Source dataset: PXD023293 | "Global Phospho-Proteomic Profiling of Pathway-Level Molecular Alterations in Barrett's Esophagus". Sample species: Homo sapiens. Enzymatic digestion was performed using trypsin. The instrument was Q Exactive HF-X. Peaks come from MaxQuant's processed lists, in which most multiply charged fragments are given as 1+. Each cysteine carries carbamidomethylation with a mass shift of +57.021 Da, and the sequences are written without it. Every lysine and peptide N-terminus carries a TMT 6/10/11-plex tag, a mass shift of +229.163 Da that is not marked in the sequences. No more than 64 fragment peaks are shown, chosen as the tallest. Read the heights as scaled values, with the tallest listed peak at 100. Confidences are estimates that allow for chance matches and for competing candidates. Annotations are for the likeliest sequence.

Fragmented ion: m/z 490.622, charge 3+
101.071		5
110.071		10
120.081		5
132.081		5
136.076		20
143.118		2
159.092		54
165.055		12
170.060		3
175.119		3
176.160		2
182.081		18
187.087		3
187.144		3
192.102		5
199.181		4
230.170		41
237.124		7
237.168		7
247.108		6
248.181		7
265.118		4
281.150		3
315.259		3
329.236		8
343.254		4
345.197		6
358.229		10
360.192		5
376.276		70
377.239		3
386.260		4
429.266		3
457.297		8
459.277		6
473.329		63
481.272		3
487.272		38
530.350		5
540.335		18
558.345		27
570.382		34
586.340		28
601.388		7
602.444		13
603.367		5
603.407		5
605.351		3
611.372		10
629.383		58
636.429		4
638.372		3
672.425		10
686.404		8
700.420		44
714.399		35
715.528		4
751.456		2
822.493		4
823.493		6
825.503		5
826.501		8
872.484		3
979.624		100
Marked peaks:
m/z 376.276: y1
m/z 473.329: y2
m/z 237.168: y2 2+
m/z 570.382: y3
m/z 358.229: b1
m/z 487.272: b2
m/z 586.340: b3
m/z 714.399: b4
m/z 459.277: a2
m/z 558.345: a3
m/z 686.404: a4
m/z 101.071: Imm-Q
m/z 159.092: Imm-W
m/z 230.170: whole tag
Suggested sequence: QEVQWPPK
Estimated probability: 99%
Elemental formula: C63[13C]8H110N14[15N]2O17
Calculated monoisotopic mass: 1468.8444 Da
Matched intensity: 47%
Bond coverage: 7 of 7
Measured neutral mass: 1468.844 Da
Residues the ladder does not order: none